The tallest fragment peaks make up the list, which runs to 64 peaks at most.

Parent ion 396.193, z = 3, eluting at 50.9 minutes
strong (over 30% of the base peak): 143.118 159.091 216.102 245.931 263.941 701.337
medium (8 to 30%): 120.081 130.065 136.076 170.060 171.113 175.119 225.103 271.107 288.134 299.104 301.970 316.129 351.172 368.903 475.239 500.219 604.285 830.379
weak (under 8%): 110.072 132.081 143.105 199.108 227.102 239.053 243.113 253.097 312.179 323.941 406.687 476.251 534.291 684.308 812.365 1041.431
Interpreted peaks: 143.118 a2, 701.337 y5, 159.091 immonium W, 475.239 y3, 351.172 y5++, 288.134 int. WE-CO, 175.119 y1, 171.113 b2, 316.129 int. WE, 136.076 immonium Y, 604.285 y4, 500.219 y7-NH3++, 830.379 y6, 406.687 y6-H2O++, 110.072 immonium H, 227.102 int. EP, 199.108 int. EP-CO, 312.179 y2, 812.365 y6-H2O, 684.308 y5-NH3
Sequence: AVWEPEYHR
Match confidence: 0.99
Chemical formula: C55H75N15O15; Monoisotopic mass: 1185.5567 Da; Bond coverage: 7 of 8; Source protein: L10-interacting MYB domain-containing protein (LIMYB, Q9FFJ8); Residues the ladder does not order: A1-V2

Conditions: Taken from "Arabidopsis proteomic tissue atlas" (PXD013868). Source organism: Arabidopsis thaliana. The peptides result from digestion with trypsin. Tandem mass spectra were obtained on Q Exactive HF by means of HCD fragmentation.